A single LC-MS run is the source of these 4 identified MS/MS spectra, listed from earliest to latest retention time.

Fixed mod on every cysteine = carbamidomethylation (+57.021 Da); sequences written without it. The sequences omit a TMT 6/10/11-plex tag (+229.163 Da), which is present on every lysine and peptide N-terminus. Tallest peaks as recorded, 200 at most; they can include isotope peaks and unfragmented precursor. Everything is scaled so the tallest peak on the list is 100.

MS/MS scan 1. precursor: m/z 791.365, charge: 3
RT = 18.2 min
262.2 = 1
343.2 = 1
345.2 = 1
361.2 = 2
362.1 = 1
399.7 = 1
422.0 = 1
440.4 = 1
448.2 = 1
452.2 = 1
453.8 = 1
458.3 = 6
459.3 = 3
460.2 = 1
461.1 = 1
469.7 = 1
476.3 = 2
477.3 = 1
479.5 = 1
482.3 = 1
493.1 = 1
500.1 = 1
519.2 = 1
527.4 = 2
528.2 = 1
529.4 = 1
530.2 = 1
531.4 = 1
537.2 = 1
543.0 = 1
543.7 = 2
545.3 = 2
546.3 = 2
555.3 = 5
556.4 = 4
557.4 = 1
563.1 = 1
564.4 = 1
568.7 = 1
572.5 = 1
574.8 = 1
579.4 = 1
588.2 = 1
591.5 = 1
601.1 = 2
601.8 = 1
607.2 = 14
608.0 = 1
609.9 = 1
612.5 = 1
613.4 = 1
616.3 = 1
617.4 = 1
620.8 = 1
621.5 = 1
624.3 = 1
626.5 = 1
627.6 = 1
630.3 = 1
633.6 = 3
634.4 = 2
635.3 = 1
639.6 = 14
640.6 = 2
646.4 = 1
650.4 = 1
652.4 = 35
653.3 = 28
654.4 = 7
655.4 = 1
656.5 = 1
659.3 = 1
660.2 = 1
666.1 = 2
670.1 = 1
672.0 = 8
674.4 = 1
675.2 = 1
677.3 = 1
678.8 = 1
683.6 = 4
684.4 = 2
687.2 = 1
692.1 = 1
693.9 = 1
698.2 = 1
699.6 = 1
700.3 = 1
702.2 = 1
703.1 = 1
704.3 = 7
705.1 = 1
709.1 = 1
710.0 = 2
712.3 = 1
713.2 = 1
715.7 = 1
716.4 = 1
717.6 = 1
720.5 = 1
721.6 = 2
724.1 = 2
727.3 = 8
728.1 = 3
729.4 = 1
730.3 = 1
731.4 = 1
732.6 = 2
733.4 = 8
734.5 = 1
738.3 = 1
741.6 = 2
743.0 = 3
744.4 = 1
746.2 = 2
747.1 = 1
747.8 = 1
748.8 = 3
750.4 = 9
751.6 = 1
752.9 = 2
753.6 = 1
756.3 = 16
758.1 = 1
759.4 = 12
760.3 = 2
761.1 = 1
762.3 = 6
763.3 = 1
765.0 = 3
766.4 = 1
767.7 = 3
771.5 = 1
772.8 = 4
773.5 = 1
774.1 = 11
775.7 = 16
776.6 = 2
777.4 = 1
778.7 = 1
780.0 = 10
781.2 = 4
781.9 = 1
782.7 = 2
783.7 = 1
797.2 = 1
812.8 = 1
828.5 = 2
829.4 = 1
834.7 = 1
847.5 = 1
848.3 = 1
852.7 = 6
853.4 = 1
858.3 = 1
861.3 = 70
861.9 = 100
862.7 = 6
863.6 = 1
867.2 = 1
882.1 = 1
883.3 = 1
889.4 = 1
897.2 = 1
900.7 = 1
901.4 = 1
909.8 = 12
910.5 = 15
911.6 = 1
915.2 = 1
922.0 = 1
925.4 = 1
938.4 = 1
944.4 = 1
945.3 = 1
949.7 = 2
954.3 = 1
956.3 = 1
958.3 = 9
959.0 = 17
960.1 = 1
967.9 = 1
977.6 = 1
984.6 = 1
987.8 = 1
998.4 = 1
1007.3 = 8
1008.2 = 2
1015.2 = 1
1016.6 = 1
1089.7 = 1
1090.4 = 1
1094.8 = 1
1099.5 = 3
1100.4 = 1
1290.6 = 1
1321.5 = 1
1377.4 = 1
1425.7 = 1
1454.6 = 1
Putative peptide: DHMNASAQGHSPEEPPPPSSA
Conf.: 99%
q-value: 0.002; Protein: BLOC-1-related complex subunit 8 (BORCS8, Q96FH0); Observed mass: 2371.073 Da
Annotated peaks: y_5 = 458.3, y_6 = 555.3, y_7 = 652.4, b_11++ = 683.6, b_4 = 727.3, b_4 isotope = 728.1, b_14++ = 861.3, b_15++ = 909.8, y_9 = 910.5, y_9 isotope = 911.6, b_16++ = 958.3

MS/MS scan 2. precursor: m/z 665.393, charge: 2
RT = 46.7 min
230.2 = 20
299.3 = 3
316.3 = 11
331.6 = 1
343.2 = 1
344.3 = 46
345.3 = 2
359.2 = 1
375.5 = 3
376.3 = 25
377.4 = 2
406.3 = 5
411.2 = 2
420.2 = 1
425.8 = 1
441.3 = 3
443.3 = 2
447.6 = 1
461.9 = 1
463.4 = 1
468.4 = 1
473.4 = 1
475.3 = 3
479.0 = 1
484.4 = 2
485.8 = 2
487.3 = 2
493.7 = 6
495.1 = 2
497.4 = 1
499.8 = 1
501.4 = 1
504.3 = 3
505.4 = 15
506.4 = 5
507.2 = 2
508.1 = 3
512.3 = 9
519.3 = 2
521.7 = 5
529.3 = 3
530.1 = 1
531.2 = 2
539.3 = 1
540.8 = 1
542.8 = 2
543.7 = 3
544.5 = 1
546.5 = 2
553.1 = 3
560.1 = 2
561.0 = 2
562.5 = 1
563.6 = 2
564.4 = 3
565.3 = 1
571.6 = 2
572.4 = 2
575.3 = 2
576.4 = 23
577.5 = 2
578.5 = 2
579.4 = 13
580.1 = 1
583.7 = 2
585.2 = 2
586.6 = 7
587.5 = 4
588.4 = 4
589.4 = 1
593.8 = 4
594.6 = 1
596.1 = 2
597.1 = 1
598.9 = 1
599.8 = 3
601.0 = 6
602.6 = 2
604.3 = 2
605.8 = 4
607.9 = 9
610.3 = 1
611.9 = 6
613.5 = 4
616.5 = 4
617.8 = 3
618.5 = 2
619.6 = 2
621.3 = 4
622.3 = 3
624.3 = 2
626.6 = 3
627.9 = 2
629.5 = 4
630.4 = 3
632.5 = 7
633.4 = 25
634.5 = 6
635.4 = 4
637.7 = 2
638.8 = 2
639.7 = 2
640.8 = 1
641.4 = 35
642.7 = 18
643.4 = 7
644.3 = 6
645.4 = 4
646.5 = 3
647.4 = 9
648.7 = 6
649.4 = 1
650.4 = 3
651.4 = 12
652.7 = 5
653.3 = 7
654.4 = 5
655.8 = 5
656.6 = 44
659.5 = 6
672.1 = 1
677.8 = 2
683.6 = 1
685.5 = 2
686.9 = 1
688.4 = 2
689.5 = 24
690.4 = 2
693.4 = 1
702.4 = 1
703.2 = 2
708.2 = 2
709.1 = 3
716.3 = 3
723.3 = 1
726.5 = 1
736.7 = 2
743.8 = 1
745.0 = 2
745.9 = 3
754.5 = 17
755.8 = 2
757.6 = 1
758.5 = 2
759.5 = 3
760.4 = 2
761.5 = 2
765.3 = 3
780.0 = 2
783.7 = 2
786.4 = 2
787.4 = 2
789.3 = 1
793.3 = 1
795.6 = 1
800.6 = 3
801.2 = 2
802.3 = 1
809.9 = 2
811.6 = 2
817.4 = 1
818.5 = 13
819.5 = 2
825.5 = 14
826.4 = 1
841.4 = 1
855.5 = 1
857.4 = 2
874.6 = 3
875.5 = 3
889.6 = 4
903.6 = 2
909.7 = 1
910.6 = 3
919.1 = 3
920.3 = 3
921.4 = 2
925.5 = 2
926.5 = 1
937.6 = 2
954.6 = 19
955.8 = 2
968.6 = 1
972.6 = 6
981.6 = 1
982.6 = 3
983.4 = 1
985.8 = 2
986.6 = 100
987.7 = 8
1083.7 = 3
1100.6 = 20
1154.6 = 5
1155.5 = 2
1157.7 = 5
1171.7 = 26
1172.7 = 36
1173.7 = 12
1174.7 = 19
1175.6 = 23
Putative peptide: NPAELAEK
Conf.: 99%
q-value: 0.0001; Protein: Ataxin-1-like (ATXN1L, P0C7T5); Observed mass: 1328.771 Da
Annotated peaks: a_1 = 316.3, b_1 = 344.3, y_1 = 376.3, y_1 isotope = 377.4, b_2 = 441.3, a_3 = 484.4, y_2-H2O = 487.3, y_2 = 505.4, y_2 isotope = 506.4, b_3 = 512.3, y_3 = 576.4, y_3 isotope = 577.5, b_4-NH3 = 624.3, b_4 = 641.4, p-H2O++ = 656.6, y_4 = 689.5, y_4 isotope = 690.4, b_5 = 754.5, y_5-H2O = 800.6, y_5 = 818.5, y_5 isotope = 819.5, b_6 = 825.5, b_6 isotope = 826.4, y_6 = 889.6, b_7 = 954.6, b_7 isotope = 955.8, y_7 = 986.6, y_7 isotope = 987.7

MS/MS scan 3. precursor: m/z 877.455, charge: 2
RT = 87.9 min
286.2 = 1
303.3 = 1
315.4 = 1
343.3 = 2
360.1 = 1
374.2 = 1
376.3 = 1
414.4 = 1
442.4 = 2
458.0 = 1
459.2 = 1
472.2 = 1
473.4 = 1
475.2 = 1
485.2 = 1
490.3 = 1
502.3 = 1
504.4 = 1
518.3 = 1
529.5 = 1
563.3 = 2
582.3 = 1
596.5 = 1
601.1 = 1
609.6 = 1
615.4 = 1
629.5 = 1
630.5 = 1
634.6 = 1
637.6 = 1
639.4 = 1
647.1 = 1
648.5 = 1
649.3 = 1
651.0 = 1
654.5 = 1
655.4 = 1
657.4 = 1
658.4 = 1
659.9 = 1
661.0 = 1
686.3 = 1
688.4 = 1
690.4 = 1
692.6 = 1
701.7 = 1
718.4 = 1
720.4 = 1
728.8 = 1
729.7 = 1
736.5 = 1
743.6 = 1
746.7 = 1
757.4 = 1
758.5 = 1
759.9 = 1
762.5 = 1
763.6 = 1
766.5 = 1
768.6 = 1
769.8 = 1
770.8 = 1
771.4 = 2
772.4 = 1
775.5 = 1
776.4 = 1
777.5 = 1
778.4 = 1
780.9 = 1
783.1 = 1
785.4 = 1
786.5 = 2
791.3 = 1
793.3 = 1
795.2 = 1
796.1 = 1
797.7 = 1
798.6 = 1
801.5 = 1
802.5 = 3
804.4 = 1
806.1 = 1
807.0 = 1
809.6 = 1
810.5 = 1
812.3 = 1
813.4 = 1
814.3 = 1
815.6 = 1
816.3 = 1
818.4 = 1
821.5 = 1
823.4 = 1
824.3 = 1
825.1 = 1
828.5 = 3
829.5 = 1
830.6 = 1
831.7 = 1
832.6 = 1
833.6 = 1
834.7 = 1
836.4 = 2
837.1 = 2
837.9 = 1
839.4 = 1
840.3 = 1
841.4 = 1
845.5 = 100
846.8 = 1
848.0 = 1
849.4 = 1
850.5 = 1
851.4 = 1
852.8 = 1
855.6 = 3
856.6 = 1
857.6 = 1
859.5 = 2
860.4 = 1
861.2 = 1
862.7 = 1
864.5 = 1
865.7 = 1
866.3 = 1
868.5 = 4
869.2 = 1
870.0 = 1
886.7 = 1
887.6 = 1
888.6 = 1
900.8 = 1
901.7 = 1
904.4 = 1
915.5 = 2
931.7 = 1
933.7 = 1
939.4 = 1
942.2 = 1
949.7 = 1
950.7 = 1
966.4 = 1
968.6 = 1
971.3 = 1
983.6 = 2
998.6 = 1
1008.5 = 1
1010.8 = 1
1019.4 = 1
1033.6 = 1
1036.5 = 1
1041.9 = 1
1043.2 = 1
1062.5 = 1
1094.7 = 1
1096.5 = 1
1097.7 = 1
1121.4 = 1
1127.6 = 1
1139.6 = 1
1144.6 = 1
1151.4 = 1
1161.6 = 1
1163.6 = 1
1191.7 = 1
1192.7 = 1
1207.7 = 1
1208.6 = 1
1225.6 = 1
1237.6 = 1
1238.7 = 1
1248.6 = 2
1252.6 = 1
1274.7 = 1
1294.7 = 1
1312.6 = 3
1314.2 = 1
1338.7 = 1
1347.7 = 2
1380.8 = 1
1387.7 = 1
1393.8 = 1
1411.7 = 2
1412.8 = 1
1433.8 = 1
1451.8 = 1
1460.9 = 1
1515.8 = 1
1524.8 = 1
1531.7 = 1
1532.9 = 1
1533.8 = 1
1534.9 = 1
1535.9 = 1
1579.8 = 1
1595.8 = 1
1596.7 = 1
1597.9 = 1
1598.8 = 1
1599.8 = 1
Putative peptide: LVSQEEM[Oxidation]EFIQR
Conf.: 90%
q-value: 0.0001; Protein: Alpha-ketoglutarate dehydrogenase component 4 (KGD4, P82909); Observed mass: 1752.895 Da
Annotated peaks: p-H2O++ = 868.5, b_6 = 915.5, y_10 = 1312.6

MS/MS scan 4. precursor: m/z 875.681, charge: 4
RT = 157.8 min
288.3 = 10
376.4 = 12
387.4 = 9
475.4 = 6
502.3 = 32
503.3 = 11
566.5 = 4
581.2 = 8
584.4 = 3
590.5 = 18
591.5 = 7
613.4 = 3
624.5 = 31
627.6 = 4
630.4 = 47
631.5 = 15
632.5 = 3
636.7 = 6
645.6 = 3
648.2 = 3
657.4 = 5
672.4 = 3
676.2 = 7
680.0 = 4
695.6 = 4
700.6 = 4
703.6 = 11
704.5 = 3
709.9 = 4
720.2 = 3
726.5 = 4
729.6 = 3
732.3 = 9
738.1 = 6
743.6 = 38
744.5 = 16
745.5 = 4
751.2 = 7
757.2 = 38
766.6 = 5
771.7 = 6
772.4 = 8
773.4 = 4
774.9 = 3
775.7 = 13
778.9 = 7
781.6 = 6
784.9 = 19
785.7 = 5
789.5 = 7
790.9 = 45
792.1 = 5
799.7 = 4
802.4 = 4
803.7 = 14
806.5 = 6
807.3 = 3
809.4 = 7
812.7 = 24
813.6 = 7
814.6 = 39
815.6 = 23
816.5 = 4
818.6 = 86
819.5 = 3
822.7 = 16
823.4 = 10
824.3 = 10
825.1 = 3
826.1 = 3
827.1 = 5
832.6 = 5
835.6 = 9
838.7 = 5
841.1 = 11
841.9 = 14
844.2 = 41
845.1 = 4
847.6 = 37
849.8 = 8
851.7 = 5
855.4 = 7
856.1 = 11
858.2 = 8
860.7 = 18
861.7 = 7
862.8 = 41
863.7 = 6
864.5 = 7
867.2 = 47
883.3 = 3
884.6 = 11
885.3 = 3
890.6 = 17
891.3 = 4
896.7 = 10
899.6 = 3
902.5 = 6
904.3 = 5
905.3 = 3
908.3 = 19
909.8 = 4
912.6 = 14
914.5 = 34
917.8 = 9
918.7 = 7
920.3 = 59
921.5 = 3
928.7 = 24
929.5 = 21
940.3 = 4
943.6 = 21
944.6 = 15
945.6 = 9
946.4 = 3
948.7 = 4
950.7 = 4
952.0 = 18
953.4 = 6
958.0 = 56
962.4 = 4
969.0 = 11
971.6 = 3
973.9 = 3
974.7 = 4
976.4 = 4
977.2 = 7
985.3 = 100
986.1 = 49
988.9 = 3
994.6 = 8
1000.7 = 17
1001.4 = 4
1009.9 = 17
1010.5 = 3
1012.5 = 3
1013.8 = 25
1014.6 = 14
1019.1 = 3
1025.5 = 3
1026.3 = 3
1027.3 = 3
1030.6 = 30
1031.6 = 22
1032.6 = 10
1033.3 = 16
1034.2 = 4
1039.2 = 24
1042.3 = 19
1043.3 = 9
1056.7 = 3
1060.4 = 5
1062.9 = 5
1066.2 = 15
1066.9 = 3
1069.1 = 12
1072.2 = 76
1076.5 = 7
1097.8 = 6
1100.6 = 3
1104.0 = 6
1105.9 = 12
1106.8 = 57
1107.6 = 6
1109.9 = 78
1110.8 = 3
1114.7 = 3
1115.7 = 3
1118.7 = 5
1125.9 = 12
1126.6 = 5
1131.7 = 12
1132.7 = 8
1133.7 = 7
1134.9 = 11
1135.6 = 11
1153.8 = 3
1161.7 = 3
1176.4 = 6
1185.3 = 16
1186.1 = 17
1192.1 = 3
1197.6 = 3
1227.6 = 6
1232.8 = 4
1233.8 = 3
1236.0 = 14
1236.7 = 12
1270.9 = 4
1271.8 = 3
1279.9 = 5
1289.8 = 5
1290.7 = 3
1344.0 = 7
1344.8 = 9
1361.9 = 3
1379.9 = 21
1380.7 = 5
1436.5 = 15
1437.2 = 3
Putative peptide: AVLASMDNENMHTPDIGGQGTTSEAIQDVIR
Conf.: 99%
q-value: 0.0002; Protein: Isocitrate dehydrogenase [NAD] subunit gamma, mitochondrial (IDH3G, P51553); Observed mass: 3498.695 Da
Annotated peaks: y_2 = 288.3, y_3 = 387.4, y_4 = 502.3, y_4 isotope = 503.3, b_4 = 584.4, y_5 = 630.4, y_5 isotope = 631.5, y_6 = 743.6, y_6 isotope = 744.5, y_7 = 814.6, y_7 isotope = 815.6, b_13++ = 822.7, b_7-H2O = 899.6, b_15++ = 928.7, y_8 = 943.6, y_8 isotope = 944.6, b_16++ = 985.3, b_17++ = 1013.8, y_9 = 1030.6, b_18++ = 1042.3, y_10 = 1131.7, y_10 isotope = 1132.7, b_20++ = 1134.9, b_21++ = 1185.3, y_11 = 1232.8, y_11 isotope = 1233.8, y_12 = 1289.8, y_12 isotope = 1290.7

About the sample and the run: The sample material stems from Homo sapiens. Sample details: run type: fraction series; strain: Jurkat; material: cells; health: T-cell acute lymphoblastic leukemia cell line; time: 4 hours; tmt channels: vehicle (DMSO) x3, ALV1 1 µM, ALV2 1 µM; fraction: 11. Proteolysis: trypsin. Note that the data were acquired on Orbitrap Fusion Lumos with CID fragmentation. Fragment tolerance: 0.5 m/z.